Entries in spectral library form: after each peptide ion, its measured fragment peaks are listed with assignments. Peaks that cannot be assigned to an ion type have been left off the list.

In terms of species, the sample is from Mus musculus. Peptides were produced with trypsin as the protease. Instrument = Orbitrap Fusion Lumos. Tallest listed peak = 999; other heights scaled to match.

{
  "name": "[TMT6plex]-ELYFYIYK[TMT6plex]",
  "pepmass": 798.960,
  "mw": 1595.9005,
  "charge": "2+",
  "mass": [120.081, 136.076, 230.171, 331.219, 359.214, 376.277, 444.303, 472.298, 539.340, 607.367, 635.361, 652.425, 754.434, 782.430, 815.489, 945.494, 1058.574],
  "I": [148, 223, 999, 176, 356, 338, 117, 272, 149, 83, 245, 68, 94, 242, 69, 98, 64],
  "ann": ["imm. F", "imm. Y", "intact tag", "a1", "b1", "y1", "a2", "b2", "y2", "a3", "b3", "y3", "a4", "b4", "y4", "b5", "b6"]
}
Estimated probability: 0.99

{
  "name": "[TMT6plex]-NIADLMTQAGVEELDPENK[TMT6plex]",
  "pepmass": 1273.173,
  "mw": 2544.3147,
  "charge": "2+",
  "mass": [230.170, 316.218, 344.213, 376.277, 429.303, 457.297, 473.292, 490.319, 528.335, 643.362, 716.414, 728.452, 756.445, 887.484, 970.516, 988.533],
  "I": [825, 71, 463, 148, 214, 169, 63, 221, 156, 999, 812, 62, 194, 198, 59, 58],
  "ann": ["intact tag", "a1", "b1", "y1", "a2", "b2", "y2-NH3", "y2", "b3", "b4", "y4", "a5", "b5", "b6", "b7-H2O", "b7"]
}
Estimated probability: 0.99

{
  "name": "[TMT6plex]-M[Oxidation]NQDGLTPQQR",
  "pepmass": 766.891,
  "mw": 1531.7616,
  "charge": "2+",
  "mass": [158.093, 175.119, 230.170, 286.151, 303.178, 354.178, 511.263, 528.290, 670.336, 727.358, 734.889, 735.390, 799.442, 840.443, 904.445, 941.489, 1156.568],
  "I": [129, 422, 966, 232, 144, 120, 449, 329, 556, 290, 997, 999, 813, 344, 97, 208, 291],
  "ann": ["y1-NH3", "y1", "intact tag", "y2-NH3", "y2", "internal PQQ", "y4-NH3", "y4", "b4-CH4SO", "b5-CH4SO", "prec-CH4SO^2", "prec-CH4SO^2 M+1", "y7", "b6-CH4SO", "b6", "b7-CH4SO", "y10"]
}
Estimated probability: 0.99